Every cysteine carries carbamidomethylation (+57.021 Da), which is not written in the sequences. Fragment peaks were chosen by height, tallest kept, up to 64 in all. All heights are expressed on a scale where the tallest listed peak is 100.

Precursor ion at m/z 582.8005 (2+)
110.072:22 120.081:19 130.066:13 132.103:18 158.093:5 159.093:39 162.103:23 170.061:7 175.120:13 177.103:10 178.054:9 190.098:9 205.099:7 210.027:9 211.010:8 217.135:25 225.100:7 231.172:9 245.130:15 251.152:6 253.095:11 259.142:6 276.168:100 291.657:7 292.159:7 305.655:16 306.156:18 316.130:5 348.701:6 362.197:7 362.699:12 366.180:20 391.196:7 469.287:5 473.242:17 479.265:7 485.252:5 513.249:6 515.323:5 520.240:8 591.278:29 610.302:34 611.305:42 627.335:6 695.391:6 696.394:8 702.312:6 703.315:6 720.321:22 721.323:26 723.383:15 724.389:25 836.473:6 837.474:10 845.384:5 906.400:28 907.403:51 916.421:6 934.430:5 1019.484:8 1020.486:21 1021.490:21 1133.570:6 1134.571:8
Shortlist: {"GFLDQASGSAVL": 0.55, "something else": 0.45}
Measured neutral mass: 1163.586 Da
Annotation: imm F at 120.081, y1 at 132.103, a2 at 177.103, b2 at 205.099, y2 at 231.172, b7-NH3 at 702.312, b9-H2O at 845.384, b10-H2O at 916.421, b10 at 934.430

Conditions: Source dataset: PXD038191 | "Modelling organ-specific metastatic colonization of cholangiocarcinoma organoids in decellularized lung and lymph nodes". Sampled organism(s): Homo sapiens. Sample conditions: material: decellularized lung tissue. Protease: trypsin. Precursors were fragmented using HCD; instrument: Orbitrap Fusion Lumos.